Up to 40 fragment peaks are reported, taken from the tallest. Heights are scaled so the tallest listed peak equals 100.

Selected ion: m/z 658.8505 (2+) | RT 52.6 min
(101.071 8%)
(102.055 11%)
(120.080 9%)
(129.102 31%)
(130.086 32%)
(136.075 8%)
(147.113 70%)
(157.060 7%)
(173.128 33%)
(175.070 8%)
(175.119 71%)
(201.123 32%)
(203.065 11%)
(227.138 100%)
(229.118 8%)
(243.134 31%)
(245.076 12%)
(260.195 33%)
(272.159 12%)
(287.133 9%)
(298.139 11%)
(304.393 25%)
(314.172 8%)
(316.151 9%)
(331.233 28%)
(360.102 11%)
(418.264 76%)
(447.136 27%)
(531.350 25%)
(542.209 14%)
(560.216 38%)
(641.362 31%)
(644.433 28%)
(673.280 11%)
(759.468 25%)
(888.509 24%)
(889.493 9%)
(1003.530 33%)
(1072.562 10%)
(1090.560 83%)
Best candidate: (+42.01)-ALSDEDLLSAIK [0.99]
Modified residues: acetylation on the N-terminus | Chemical formula: C57H97N13O22 | Calculated mass: 1315.6871 Da | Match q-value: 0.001 | Precursor neutral mass: 1315.686 Da | Stretches of unproven order: A1-L2
Peak identities: 102.06 E immonium, 129.10 y1-H2O, 130.09 y1-NH3, 147.11 y1, 173.13 int LS-CO, 175.07 int SD-CO, 201.12 int LS, 203.07 int SD, 227.14 b2, 229.12 int DL, 245.08 int DE, 260.20 y2, 272.16 int LSA, 298.14 int LSD-H2O, 314.17 b3, 316.15 int LSD, 331.23 y3, 360.10 int DED, 418.26 y4, 447.14 int SDED, 531.35 y5, 644.43 y6, 673.28 b6, 759.47 y7, 888.51 y8, 1003.53 y9, 1072.56 y10-H2O, 1090.56 y10

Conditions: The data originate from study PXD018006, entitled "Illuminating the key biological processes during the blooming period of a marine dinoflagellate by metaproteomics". The sample was prepared from Prorocentrum donghaiense. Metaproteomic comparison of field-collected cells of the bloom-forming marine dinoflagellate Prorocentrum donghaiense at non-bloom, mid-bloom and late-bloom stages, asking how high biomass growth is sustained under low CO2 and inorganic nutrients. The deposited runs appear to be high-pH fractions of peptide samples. The sample: material: cells (field phytoplankton); setting: coastal sea, dinoflagellate bloom area; extract: tryptic peptides, high-pH reversed-phase fraction. Protease for the digest: trypsin. The fragmentation method was HCD, and the measurements were made on Q Exactive HF.